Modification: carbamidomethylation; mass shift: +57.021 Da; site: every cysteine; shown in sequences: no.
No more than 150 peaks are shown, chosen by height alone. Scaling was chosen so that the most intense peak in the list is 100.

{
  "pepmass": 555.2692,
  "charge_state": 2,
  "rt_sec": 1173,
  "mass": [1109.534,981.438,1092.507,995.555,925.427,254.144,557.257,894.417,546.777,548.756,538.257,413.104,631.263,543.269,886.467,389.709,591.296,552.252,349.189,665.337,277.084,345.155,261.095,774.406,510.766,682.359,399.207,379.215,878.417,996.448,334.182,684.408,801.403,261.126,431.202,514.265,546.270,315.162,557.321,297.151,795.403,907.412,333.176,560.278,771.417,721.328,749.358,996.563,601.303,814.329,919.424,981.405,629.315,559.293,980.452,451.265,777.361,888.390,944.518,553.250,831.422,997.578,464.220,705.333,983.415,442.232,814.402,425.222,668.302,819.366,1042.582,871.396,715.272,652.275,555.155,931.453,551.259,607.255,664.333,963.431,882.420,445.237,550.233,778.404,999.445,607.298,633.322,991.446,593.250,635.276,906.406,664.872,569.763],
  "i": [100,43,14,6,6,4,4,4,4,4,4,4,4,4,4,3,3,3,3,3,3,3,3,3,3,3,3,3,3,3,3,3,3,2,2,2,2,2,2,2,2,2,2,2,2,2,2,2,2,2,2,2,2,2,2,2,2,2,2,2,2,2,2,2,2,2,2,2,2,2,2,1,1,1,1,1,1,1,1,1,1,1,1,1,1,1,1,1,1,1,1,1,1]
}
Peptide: KGEMLSMEGK (99%)
Molecular formula: C45H80N12O16S2 | Calculated monoisotopic mass: 1108.5257 Da | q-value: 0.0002 | From protein: Large ribosomal subunit assembly factor BipA (bipA, A0A1M5JGF5) | Protein positions: 421-430
Explained peaks: 1109.534: precursor+ | 981.438: y9+ | 878.417: a8+ | 546.270: precursor-H2O++ | 315.162: b3+ | 297.151: b3-H2O+ | 333.176: y3+ | 559.293: b5+ | 777.361: b7+ | 888.390: b8-H2O+ | 464.220: y4+ | 551.259: y5+ | 664.333: y6+ | 963.431: b9+ | 906.406: b8+

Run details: The sample was sourced from Flavobacterium johnsoniae. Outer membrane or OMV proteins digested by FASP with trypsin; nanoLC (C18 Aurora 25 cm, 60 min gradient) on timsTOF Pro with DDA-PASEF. Sample details: medium: CYE medium. Protease: trypsin. Acquisition instrument: timsTOF Pro.